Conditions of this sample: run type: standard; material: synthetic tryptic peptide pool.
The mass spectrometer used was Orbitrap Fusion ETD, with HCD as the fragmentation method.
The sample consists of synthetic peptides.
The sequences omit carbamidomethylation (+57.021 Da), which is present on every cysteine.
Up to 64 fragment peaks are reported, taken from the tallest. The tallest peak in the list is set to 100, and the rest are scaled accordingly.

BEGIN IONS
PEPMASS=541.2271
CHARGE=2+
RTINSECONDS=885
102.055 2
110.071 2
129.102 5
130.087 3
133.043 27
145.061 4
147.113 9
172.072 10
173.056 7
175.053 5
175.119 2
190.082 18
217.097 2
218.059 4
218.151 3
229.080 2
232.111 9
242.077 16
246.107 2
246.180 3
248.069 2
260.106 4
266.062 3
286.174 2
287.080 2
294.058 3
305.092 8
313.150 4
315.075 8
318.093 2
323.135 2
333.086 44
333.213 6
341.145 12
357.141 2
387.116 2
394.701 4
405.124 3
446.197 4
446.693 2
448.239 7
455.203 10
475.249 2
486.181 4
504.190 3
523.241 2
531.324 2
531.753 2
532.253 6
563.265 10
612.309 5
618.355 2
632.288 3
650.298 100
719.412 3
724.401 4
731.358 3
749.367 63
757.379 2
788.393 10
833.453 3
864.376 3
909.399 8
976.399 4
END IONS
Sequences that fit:
  DGCVSDDSVK, 99%
Modified residues: only the fixed ones
Elemental formula: C41H68N12O20S
Calculated monoisotopic mass: 1080.4394 Da
Explained intensity: 70%
Backbone bonds with an ion: 8 of 9
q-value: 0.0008
Observed mass: 1080.440 Da
Fragment annotation: 129.102 [y1-H2O], 130.087 [y1-NH3], 133.043 [imm. C(cam)], 145.061 [a2], 147.113 [y1], 173.056 [b2], 218.059 [internal-GC], 232.111 [internal-CV-CO], 246.180 [y2], 260.106 [internal-CV], 305.092 [a3], 315.075 [b3-H2O], 318.093 [internal-SDD], 333.086 [b3], 333.213 [y3], 405.124 [internal-SDDS], 446.197 [y8-H2O^2+], 446.693 [y8-NH3^2+], 448.239 [y4], 455.203 [y8^2+], 563.265 [y5], 632.288 [y6-H2O], 650.298 [y6], 731.358 [y7-H2O], 749.367 [y7], 909.399 [y8]
Probable co-eluting peptide: CSNTSTLAAR [z=2] - 175.119 [y1], 248.069 [b2], 531.324 [y5], 618.355 [y6], 719.412 [y7], 833.453 [y8]